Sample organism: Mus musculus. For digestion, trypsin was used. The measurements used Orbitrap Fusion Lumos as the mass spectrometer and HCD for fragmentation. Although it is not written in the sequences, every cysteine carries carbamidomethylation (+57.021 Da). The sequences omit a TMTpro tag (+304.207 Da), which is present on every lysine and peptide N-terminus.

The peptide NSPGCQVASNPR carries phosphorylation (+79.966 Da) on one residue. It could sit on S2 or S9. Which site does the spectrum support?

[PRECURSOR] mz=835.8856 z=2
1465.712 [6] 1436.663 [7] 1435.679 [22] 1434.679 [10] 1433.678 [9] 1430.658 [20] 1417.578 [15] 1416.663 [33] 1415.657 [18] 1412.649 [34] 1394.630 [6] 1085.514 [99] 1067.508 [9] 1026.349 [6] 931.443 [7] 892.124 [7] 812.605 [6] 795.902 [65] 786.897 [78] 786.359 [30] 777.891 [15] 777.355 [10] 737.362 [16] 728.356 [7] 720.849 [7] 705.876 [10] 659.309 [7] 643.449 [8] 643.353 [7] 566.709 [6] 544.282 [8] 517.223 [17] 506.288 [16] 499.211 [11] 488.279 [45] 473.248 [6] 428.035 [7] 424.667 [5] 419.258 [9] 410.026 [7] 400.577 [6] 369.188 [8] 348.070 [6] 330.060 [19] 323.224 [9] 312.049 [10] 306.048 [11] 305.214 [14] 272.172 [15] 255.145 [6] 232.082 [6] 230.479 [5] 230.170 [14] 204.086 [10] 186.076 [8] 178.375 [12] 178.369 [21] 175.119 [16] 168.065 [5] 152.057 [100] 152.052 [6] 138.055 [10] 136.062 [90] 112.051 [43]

The evidence from y5 at 544.282, y6 at 643.353 and y10 at 1085.514 fits S2 and not S9. The modification resides on S2; written in full, NS(ph)PGCQVASNPR.

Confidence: 0.99
Peaks accounted for: 1085.514 y10, 786.897 precursor-H3PO4 2+, 488.279 b2-H3PO4, 175.119 y1, 272.172 y2, 305.214 cleaved tag, 419.258 b1, 1067.508 y10-H2O, 544.282 y5, 369.188 y3-NH3, 643.353 y6, 931.443 y8, 255.145 y2-NH3, 473.248 y4